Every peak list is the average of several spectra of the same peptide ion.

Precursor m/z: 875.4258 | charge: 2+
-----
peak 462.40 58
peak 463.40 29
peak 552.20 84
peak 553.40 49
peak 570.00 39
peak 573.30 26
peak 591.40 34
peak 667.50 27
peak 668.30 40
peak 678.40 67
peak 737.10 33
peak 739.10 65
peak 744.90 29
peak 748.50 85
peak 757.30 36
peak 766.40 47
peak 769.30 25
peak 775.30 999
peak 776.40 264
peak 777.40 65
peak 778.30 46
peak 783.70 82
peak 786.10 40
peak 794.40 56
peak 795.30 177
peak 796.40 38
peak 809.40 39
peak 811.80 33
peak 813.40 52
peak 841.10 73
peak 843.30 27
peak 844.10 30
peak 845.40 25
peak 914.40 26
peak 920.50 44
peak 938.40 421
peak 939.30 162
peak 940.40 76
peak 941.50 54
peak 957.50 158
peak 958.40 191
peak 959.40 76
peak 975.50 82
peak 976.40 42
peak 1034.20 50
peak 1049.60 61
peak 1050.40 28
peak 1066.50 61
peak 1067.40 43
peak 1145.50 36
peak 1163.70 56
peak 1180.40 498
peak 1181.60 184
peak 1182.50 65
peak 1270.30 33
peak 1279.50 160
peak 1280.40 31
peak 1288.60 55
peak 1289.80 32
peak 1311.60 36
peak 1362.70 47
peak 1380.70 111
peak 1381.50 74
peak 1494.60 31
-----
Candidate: IAANTVNQYPSEWEK
Posterior probability: 99%
Intensity explained: 75%
Cleavages seen: 11 of 14
Protein match: Uncharacterized protein C14G10.02 (SPCC14G10.02, O74415)
Residues: 1287-1301
Residues whose order the peaks leave open: I1-A2, W13-K15
Identified fragments: y3 (462.40), b6-H2O (552.20), y4-H2O (573.30), y4 (591.40), y5 (678.40), y6-H2O (757.30), y6 (775.30), y6 M+1 (776.40), y13^2+ (783.70), b8-H2O (794.40), b8-NH3 (795.30), b8-NH3 M+1 (796.40), y7-H2O (920.50), y7 (938.40), y7 M+1 (939.30), b9-H2O (957.50), b9-NH3 (958.40), b9-NH3 M+1 (959.40), b9 (975.50), b9 M+1 (976.40), y8 (1066.50), y8 M+1 (1067.40), y9 (1180.40), y9 M+1 (1181.60), y10 (1279.50), y10 M+1 (1280.40), b12 (1288.60), y11-H2O (1362.70), y11 (1380.70), y11 M+1 (1381.50), y12 (1494.60)

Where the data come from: Source species: Schizosaccharomyces pombe. Fragmentation was done with CID. Fragments were measured at unit resolution, so match them within 0.5 m/z.